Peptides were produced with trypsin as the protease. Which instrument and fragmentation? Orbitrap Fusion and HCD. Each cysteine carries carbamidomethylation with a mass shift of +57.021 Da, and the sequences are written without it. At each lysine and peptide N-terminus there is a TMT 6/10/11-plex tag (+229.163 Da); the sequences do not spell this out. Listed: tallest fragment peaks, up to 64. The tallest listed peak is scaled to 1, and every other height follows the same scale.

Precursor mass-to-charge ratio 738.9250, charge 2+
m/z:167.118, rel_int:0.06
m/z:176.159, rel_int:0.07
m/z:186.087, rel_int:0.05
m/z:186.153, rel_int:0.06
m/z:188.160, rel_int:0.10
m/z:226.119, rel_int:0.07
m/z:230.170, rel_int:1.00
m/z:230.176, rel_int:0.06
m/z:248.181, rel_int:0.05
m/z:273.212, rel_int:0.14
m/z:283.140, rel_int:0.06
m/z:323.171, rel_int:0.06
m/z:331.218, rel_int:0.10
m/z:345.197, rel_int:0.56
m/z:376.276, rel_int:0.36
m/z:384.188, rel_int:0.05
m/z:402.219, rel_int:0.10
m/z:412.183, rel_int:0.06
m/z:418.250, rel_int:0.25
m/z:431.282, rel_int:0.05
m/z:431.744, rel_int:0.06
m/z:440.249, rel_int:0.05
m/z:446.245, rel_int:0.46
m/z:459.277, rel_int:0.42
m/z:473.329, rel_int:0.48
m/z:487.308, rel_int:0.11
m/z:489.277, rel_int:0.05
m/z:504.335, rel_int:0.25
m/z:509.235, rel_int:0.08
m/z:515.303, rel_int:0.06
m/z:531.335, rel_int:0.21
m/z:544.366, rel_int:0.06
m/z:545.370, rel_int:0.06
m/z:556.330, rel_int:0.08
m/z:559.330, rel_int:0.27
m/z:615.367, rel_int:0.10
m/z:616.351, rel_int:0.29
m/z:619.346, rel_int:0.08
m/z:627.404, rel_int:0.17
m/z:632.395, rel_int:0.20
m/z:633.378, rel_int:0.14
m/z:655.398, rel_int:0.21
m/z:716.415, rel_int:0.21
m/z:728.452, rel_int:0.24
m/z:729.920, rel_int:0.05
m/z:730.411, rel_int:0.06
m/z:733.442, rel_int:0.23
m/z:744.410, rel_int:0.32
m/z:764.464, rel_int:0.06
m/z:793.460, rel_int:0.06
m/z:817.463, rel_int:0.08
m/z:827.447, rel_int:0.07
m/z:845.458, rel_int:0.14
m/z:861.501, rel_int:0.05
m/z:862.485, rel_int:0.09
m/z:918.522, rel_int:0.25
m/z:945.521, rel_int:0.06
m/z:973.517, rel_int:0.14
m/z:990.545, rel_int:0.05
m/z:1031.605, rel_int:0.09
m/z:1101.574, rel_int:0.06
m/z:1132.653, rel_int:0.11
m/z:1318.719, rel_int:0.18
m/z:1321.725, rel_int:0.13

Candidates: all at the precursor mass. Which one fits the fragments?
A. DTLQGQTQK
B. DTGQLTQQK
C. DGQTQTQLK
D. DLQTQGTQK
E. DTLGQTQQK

Choice E (DTLGQTQQK). Matched b and y ion counts: 12 for A, 12 for B, 5 for C, 6 for D and 16 for E.

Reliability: confident, 99%
Marked peaks: {"y1": 376.276, "y2": 504.335, "y3": 632.395, "y4": 733.442, "y5": 861.501, "y6": 918.522, "y7": 1031.605, "y8": 1132.653, "b1": 345.197, "b2": 446.245, "b3": 559.330, "b4": 616.351, "b5": 744.410, "b6": 845.458, "b7": 973.517, "b8": 1101.574, "y2-NH3": 487.308, "y3-NH3": 615.367, "y4-NH3": 716.415, "b6-H2O": 827.447, "a2": 418.250, "a3": 531.335, "a6": 817.463, "a7": 945.521, "precursor-H2O^2+": 729.920, "precursor-NH3^2+": 730.411, "int. GQ": 186.087, "tag ion": 230.170}